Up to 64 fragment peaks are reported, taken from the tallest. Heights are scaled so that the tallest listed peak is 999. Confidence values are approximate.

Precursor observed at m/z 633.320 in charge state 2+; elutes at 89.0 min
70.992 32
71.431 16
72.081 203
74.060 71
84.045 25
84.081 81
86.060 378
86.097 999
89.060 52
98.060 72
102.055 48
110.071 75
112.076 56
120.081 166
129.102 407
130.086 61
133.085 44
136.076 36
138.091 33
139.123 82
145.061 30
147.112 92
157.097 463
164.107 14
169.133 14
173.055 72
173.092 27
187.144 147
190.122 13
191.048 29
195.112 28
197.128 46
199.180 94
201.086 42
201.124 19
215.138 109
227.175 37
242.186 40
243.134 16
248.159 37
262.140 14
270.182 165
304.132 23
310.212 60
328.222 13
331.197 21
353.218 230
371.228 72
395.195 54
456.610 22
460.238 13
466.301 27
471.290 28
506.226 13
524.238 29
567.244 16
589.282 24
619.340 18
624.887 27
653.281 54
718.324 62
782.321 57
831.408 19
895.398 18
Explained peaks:
147.112: y1 +K
248.159: y2 +T
395.195: y3 +M[+15.9949]
524.238: y4 +E
653.281: y5 +E
782.321: y6 +E
895.398: y7 +L
157.097: b1 +[+43.0058]-L
270.182: b2 +I
371.228: b3 +T
130.086: y1-NH3
331.197: y3-CH4SO
460.238: y4-CH4SO
506.226: y4-H2O
589.282: y5-CH4SO
718.324: y6-CH4SO
831.408: y7-CH4SO
353.218: b3-H2O
466.301: b4-H2O
129.102: a1
242.186: a2
187.144: internal IT-CO
197.128: internal IT-H2O
215.138: internal IT
243.134: internal LE
310.212: internal ITL-H2O
328.222: internal ITL
74.060: Imm-T
84.045: Imm-E-H2O
84.081: Imm-K-NH3
86.097: Imm-L/I
102.055: Imm-E
Suggested sequence: [+43.0058]-LITLEEEM[+15.9949]TK, probability 90%
Bonds covered: 9 of 9
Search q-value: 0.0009
Taxon: Homo sapiens
Stretches of unproven order: none

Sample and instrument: Taxon: Homo sapiens. Sample details: strain: SH-SY5Y; material: cell lysate tryptic digest (pooled, untreated cells); treatment: tyrosinase conversion; dose: tyrosinase:peptide 10:1. The digest was prepared with trypsin. What were the spectra measured on? Q Exactive.